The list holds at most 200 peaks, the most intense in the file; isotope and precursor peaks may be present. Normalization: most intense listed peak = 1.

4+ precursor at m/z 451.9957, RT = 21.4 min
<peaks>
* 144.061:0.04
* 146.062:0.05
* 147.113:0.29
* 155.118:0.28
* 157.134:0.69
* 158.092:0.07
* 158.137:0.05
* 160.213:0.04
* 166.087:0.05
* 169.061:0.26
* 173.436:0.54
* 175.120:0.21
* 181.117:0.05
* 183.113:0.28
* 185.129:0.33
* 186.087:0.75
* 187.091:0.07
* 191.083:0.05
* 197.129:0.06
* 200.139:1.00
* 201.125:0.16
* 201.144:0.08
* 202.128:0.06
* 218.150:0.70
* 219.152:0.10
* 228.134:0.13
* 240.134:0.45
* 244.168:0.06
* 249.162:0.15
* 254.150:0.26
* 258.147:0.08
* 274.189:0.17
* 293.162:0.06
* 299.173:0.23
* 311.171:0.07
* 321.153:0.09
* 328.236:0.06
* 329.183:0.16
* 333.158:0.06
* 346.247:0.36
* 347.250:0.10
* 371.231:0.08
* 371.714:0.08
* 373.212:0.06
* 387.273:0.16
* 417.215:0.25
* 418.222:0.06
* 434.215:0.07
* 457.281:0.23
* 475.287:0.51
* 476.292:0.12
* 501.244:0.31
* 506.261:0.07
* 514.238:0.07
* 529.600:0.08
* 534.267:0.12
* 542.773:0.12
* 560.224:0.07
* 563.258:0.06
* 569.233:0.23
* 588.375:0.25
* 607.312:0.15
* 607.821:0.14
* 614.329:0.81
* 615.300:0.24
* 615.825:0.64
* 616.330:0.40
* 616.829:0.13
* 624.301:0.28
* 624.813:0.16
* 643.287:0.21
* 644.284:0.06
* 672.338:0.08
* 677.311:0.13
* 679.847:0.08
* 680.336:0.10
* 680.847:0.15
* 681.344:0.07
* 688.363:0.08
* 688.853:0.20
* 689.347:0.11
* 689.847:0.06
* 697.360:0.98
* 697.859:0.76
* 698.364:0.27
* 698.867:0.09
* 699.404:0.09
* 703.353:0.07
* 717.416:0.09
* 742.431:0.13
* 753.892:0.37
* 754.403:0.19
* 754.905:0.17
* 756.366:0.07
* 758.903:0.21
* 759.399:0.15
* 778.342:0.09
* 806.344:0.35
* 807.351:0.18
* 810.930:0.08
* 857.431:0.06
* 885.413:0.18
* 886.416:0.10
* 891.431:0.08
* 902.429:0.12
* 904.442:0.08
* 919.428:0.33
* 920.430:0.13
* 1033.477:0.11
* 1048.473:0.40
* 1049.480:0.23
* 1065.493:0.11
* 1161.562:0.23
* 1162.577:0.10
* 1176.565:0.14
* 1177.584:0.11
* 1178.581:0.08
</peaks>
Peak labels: 200.139 -> y2-H2O, 697.360 -> y11++, 697.859 -> y11++ M+1, 218.150 -> y2, 157.134 -> a2, 615.825 -> y10++, 475.287 -> y4, 616.330 -> y10++ M+1, 753.892 -> y12++, 346.247 -> y3, 185.129 -> b2, 147.113 -> y1, 698.364 -> y11++ M+2, 588.375 -> y5, 457.281 -> y4-H2O, 299.173 -> b3, 688.853 -> y11-NH3++, 329.183 -> int. EKA, 201.125 -> y2-NH3, 607.312 -> y10-NH3++, 616.829 -> y10++ M+2, 476.292 -> y4 M+1, 219.152 -> y2 M+1, 347.250 -> y3 M+1, 699.404 -> y6-H2O, 698.867 -> y11++ M+3, 717.416 -> y6, 371.231 -> int. IEK, 201.144 -> y2-H2O M+1, 672.338 -> b6-NH3, 688.363 -> y11-H2O++, 810.930 -> y13++, 514.238 -> int. NREN, 434.215 -> int. YNR, 311.171 -> int. EKA-H2O, 563.258 -> int. YNRE, 328.236 -> y3-H2O, 158.137 -> a2 M+1
Possible sequences:
#1 LANLYNRENEIEKAK, confident, 99%
Mods: none | Chemical formula: C78H129N23O26 | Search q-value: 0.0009 | Organism: Clostridioides difficile | Precursor neutral mass: 1803.954 Da | Residues whose order the peaks leave open: L1-A2, N6-N9

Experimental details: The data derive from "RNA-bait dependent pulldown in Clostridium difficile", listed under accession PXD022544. Material from Clostridioides difficile 630 was analysed. Experimental condition: strain: 630; material: cell lysate; extract: RNA-bait pull-down eluate (streptavidin beads). The proteins had been digested by trypsin. The spectra come from Orbitrap Fusion, and fragmentation was by HCD.